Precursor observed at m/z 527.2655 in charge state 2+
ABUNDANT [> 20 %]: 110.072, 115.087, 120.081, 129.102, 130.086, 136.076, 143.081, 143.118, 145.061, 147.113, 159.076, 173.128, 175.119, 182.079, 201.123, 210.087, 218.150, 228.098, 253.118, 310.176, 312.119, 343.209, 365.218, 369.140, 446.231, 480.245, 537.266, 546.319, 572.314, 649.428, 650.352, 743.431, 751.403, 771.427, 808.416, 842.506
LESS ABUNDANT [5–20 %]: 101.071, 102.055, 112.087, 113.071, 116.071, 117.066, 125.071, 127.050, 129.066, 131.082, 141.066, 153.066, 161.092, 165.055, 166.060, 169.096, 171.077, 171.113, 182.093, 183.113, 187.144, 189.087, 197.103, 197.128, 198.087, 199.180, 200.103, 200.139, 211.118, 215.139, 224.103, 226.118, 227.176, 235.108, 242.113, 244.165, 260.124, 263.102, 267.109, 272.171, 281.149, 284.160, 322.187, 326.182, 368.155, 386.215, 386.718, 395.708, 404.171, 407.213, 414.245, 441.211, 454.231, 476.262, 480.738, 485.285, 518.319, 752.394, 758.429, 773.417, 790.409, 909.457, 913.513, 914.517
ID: [Gln->pyro-Glu]-QEAGISAAPAR, probability 90%
Elemental formula: C44H72N14O16; Backbone bonds with an ion: 7 of 10; Protein match: Adaptor protein complex AP-3 small chain sigma3 (or, Q9W1E8); Residues: 150-160; Organism: Drosophila melanogaster; Residues the ladder does not order: Q1-A3, P9-A10
Peak annotations:
- 572.314: y6
- 175.119: y1
- 312.119: b3
- 369.140: b4
- 343.209: y3
- 485.285: y5
- 326.182: y3-NH3
- 414.245: y4
- 101.071: Q immonium
- 102.055: E immonium
- 112.087: R-NH3 immonium

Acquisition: Derived from Drosophila melanogaster. Digestion protease: trypsin. Fragmentation was carried out by HCD, with Q Exactive as the instrument.